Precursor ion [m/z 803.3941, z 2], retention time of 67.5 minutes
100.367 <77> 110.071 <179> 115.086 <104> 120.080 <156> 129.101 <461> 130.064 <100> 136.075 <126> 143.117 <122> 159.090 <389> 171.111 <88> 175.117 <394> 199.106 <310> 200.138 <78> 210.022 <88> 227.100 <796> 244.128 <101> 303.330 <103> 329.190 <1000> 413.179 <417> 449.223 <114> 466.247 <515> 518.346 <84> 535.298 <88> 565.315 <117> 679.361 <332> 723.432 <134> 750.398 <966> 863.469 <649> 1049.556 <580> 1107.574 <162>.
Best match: GSPEWWIANVHPGR (99%)
Modifications: none | Formula: C74H104N22O19 | Matched intensity: 77% | Protein: Large ribosomal subunit protein uL16 (rplP, Q9L0D3)
Peaks accounted for: 110.07 -> immonium H, 159.09 -> immonium W, 175.12 -> y1, 199.11 -> int. PE-CO, 227.10 -> int. PE, 329.19 -> y3, 413.18 -> int. PEW, 449.22 -> y4-NH3, 466.25 -> y4, 565.32 -> y5, 679.36 -> y6, 750.40 -> y7, 863.47 -> y8, 1049.56 -> y9

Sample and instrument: Taxon: Streptomyces coelicolor A3(2). Conditions of this sample: strain: A3(2); material: 70S ribosome fraction; genotype: wblC deletion mutant; treatment: tetracycline; dose: 0.25 µg/ml; time: 2 h. Digestion was done with trypsin. Instrument: Q Exactive (fragmentation by HCD).